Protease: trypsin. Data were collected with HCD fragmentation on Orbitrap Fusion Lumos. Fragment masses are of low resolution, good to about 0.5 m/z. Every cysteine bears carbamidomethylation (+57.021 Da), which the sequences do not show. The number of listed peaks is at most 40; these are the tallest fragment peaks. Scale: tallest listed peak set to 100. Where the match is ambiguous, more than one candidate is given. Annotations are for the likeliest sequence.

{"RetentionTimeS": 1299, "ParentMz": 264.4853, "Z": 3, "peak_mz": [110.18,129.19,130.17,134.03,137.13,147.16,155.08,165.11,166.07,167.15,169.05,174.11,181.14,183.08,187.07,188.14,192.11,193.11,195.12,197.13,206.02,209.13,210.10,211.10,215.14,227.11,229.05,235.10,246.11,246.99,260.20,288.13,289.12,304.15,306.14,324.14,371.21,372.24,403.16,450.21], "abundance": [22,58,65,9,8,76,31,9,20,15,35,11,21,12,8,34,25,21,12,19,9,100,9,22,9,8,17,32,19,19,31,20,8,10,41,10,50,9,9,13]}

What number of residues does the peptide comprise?
A total of 7 residues.

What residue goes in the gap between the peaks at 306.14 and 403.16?
A residue mass of 97.05, that of proline (P), matches the observed gap of 97.02.

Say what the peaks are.
147.16 y1 +K; 260.20 y2 +L; 209.13 b2 +AH; 306.14 b3 +P; 403.16 b4 +P; 129.19 y1-H2O; 288.13 b3-H2O; 181.14 a2; 110.18 imm H

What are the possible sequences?
1. AHPPELK, probability 95%

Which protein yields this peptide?
Putative small nuclear ribonucleoprotein G-like protein 15 (SNRPGP15, A8MWD9), residues 4 to 10 (shared; other genes: 1).

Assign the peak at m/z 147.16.
The peak at m/z 147.16 comes from y1, that is, the last residue (K), charge 1+.

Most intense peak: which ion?
Assignment for m/z 209.13: b2, i.e. the first 2 residues (AH), charge 1+.